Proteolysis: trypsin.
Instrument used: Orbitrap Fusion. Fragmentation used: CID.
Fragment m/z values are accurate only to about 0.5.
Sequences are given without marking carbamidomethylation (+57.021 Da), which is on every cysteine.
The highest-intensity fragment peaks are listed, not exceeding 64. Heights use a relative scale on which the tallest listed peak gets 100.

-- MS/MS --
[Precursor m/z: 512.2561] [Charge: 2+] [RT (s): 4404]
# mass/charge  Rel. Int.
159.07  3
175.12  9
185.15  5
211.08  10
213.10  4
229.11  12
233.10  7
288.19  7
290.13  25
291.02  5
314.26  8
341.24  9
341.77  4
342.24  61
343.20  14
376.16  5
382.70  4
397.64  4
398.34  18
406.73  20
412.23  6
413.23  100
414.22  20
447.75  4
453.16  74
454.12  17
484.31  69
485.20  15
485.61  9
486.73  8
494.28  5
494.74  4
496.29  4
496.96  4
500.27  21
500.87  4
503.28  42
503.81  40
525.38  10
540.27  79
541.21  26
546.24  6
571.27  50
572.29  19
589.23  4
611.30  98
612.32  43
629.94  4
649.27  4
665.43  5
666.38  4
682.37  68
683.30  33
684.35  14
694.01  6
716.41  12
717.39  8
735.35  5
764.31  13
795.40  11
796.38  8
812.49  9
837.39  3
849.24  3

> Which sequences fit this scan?
(+42.01)-SVIAASYDR, probability 0.99

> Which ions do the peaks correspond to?
* 175.12 = y1
* 211.08 = b2-H2O
* 229.11 = b2
* 290.13 = y2
* 314.26 = a3
* 341.77 = y6++
* 342.24 = b3
* 398.34 = y7++
* 413.23 = b4
* 414.22 = b4 isotope
* 447.75 = y8++
* 453.16 = y3
* 454.12 = y3 isotope
* 484.31 = b5
* 485.20 = b5 isotope
* 503.28 = precursor-H2O++
* 540.27 = y4
* 541.21 = y4 isotope
* 571.27 = b6
* 572.29 = b6 isotope
* 611.30 = y5
* 612.32 = y5 isotope
* 682.37 = y6
* 683.30 = y6 isotope
* 716.41 = b7-H2O
* 795.40 = y7